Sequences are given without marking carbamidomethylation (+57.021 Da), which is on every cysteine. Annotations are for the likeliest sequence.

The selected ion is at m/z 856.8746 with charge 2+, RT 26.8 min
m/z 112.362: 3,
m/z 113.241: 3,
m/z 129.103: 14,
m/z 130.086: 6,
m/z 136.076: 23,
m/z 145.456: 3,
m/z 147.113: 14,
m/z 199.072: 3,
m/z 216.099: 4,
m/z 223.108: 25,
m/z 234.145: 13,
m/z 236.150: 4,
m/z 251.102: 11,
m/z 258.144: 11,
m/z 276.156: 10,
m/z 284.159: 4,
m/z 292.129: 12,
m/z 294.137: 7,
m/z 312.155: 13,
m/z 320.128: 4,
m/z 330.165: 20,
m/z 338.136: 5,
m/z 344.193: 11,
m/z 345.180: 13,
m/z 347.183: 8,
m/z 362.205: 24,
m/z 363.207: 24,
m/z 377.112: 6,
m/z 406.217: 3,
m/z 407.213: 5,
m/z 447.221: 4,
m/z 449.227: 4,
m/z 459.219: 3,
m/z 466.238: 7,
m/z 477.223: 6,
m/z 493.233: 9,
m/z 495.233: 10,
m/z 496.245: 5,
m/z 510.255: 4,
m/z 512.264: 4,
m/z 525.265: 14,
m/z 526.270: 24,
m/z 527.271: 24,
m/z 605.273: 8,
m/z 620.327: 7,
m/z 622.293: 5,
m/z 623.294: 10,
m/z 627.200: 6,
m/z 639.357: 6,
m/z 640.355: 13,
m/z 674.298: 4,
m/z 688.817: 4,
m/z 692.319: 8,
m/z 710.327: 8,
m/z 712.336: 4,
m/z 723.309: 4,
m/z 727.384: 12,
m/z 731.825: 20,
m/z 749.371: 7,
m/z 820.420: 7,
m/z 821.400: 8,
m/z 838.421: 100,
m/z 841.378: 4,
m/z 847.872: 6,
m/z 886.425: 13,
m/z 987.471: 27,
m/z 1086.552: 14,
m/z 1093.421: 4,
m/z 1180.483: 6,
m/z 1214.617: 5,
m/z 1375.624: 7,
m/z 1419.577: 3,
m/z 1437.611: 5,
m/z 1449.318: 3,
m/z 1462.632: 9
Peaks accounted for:
mz,ion
129.103,y(1)-H2O
130.086,y(1)-NH3
136.076,Imm-Y
147.113,y(1)
223.108,a(2)
251.102,b(2)
258.144,y(2)-H2O
276.156,y(2)
312.155,internal Q[+0.9840]VT-H2O
320.128,b(3)-H2O
330.165,internal Q[+0.9840]VT
338.136,b(3)
377.112,internal SCQ[+0.9840]
620.327,y(6)
627.200,b(5)
723.309,y(13)-NH3++
731.825,y(13)++
749.371,y(7)
847.872,prec-H2O++
886.425,y(8)
987.471,y(9)
1086.552,y(10)
1093.421,b(9)
1375.624,y(12)
1419.577,b(13)-H2O
1437.611,b(13)
1462.632,y(13)
Call: SYSCQ[+0.9840]VTHEGSTVEK
Estimated confidence: firm, 99%
Modifications: deamidation on Q5 | Elemental formula: C70H109N19O29S | Monoisotopic mass: 1711.7359 Da | Measured neutral mass: 1711.735 Da | Stretches of unproven order: S1-Y2, C4-Q5, G10-V13

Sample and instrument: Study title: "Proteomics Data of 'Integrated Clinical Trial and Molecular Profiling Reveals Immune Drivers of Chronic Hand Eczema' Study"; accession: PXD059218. Species sampled: Homo sapiens. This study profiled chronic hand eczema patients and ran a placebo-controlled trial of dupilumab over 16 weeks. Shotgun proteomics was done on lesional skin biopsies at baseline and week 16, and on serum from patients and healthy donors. Recorded for this sample: material: skin. Enzyme: trypsin. Instrument and fragmentation method: Orbitrap Exploris 480, HCD.